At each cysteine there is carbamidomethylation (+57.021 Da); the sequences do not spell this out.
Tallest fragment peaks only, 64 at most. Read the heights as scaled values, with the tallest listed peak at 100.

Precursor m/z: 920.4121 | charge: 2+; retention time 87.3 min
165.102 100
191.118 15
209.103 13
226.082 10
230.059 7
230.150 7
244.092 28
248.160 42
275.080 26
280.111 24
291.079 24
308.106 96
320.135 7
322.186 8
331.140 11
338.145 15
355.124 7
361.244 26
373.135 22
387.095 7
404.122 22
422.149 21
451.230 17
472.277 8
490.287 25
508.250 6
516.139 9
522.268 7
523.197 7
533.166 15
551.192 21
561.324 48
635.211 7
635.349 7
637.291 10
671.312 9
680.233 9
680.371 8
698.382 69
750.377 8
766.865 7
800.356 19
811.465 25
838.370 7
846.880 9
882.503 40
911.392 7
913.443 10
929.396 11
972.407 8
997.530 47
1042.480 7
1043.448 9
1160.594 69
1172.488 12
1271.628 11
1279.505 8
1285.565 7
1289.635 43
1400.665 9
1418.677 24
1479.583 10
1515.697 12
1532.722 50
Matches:
1. FCNEEYDALHAELTK (near certain)
Formula: C80H118N20O28S
Mass error: -2.6 ppm
Share of listed intensity explained: 75%
Backbone bonds with an ion: 13 of 14
Protein's organism: Ruegeria pomeroyi
Neutral mass: 1838.810 Da
Explained peaks: [(308.106, "b2"), (1160.594, "y10"), (698.382, "y6"), (1532.722, "y13"), (561.324, "y5"), (997.530, "y9"), (1289.635, "y11"), (248.160, "y2"), (882.503, "y8"), (244.092, "int. NE"), (361.244, "y3"), (275.080, "int. CN"), (811.465, "y7"), (490.287, "y4"), (280.111, "a2"), (1418.677, "y12"), (373.135, "int. NEE"), (404.122, "int. CNE"), (551.192, "b4"), (422.149, "b3"), (451.230, "int. LHAE"), (338.145, "int. HAE"), (533.166, "int. CNEE"), (209.103, "int. HA"), (1515.697, "y13-NH3"), (1271.628, "y11-H2O"), (1479.583, "b12"), (226.082, "int. NE-H2O"), (1400.665, "y12-H2O"), (846.880, "y14(2+)"), (680.233, "b5"), (1279.505, "b10"), (472.277, "y4-H2O"), (322.186, "int. ALH"), (680.371, "y6-H2O"), (355.124, "int. NEE-H2O"), (766.865, "y13(2+)"), (523.197, "a4"), (320.135, "int. HAE-H2O"), (230.150, "y2-H2O")]

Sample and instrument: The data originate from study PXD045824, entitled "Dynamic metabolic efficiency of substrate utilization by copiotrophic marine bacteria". Species listed for the study: Alteromonas macleodii and Ruegeria pomeroyi DSS-3. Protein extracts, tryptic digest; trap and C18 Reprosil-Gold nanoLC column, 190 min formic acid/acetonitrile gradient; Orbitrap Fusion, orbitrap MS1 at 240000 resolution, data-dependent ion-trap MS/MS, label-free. The sample: strain: DSS-3; material: cells; medium: acetate. The proteins underwent trypsin digestion. Instrument of acquisition: Orbitrap Fusion.